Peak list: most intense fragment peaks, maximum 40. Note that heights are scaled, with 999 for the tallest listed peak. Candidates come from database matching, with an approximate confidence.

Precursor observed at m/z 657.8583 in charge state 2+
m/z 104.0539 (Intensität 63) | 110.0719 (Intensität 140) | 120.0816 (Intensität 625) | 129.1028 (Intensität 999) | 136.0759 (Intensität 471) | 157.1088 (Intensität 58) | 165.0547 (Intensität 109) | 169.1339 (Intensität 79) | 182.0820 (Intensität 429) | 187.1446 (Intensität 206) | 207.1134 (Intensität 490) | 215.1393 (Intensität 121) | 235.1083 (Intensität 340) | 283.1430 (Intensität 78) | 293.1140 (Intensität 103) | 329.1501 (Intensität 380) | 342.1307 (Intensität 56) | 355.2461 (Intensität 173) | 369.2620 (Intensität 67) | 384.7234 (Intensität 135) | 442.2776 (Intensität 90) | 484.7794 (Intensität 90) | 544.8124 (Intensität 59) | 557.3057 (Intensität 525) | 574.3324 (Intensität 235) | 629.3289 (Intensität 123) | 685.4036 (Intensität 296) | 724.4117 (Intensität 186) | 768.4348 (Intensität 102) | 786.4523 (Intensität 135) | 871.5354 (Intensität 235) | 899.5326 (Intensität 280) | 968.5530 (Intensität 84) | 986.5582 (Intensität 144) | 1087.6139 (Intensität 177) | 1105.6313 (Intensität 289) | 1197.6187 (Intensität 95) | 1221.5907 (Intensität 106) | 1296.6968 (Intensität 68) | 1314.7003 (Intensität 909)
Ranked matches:
- RVVSDKTLSFY, probability 0.99
Modified residues: none; Elemental formula: C60H95N15O18; Calculated monoisotopic mass: 1313.6980 Da; Mass error: +3.1 ppm; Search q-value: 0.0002; Protein match: ATP-binding cassette sub-family F member 2 (ABCF2, Q9UG63); Protein's organism: Homo sapiens; Neutral mass: 1313.702 Da; Order not fixed by the main ion series: R1-V3
Peak assignments: 120.0816 [imm. F], 136.0759 [imm. Y], 182.0820 [y1], 187.1446 [TL-CO internal], 207.1134 [SF-CO internal], 215.1393 [TL internal], 235.1083 [SF internal], 329.1501 [y2], 355.2461 [b3], 384.7234 [b7-H2O++], 442.2776 [b4], 484.7794 [b9-H2O++], 557.3057 [b5], 685.4036 [b6], 768.4348 [b7-H2O], 786.4523 [b7], 871.5354 [a8], 899.5326 [b8], 968.5530 [b9-H2O], 986.5582 [b9], 1314.7003 [precursor]

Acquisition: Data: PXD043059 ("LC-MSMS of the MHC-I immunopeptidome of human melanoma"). organism=Homo sapiens. Sample conditions: extract: MHC class I immunoprecipitated peptides. Protease digestion: not performed. The mass spectrometer used for acquisition was orbitrap.